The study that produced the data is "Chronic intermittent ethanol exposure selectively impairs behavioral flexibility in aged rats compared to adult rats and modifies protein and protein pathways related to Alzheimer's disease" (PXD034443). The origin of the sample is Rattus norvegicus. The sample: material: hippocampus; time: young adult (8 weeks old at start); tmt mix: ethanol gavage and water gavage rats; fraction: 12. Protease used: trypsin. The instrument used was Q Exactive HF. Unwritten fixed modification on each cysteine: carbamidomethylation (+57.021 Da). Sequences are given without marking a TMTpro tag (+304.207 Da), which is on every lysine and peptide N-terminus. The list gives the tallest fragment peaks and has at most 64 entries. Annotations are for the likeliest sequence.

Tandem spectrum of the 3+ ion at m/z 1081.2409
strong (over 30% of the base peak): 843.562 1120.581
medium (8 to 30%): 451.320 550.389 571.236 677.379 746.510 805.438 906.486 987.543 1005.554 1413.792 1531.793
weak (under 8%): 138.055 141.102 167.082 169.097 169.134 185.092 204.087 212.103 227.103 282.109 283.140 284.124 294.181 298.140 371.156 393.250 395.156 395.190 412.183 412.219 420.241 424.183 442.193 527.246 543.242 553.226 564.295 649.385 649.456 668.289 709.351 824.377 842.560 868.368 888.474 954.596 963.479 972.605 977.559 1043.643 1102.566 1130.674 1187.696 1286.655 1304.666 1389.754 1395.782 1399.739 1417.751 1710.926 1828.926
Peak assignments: int. PA-CO 141.10, int. PS-H2O 167.08, int. PA 169.10, int. PS 185.09, int. NP 212.10, int. EP 227.10, int. NPA 283.14, int. PEG 284.12, int. PPV 294.18, int. PAE 298.14, int. PEGS 371.16, int. PPVV 393.25, int. PAEP 395.19, int. NPAE 412.18, int. PSIN 412.22, b1+ 420.24, int. PEGSA 442.19, y1+ 451.32, y2+ 550.39, b3+ 564.30, int. PEGSAE 571.24, a4+ 649.39, y3+ 649.46, b4+ 677.38, y4+ 746.51, b5+ 805.44, y5+ 843.56, b6-H2O+ 888.47, b6+ 906.49, y6-H2O+ 954.60, y6+ 972.61, a7+ 977.56, b7-H2O+ 987.54, b7+ 1005.55, y7+ 1043.64, b8-H2O+ 1102.57, b8+ 1120.58, y8+ 1130.67, y9+ 1187.70, b10-H2O+ 1286.66, b10+ 1304.67, a11+ 1389.75, y11-H2O+ 1395.78, b11-H2O+ 1399.74, y11+ 1413.79, b11+ 1417.75, b12+ 1531.79, y14+ 1710.93, b15+ 1828.93
Suggested sequence: DSGIQTVDPSINPAEPEGSAEPPVVK [99%]
Formula: C129[13C]14H231N31[15N]4O49
Calculated mass: 3240.7011 Da
Precursor error: -0.1 ppm
Share of listed intensity explained: 93%
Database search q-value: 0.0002
Neutral mass: 3240.701 Da
Order not shown by the fragments: S2-G3, P9-S10, P13-E15, P16-E17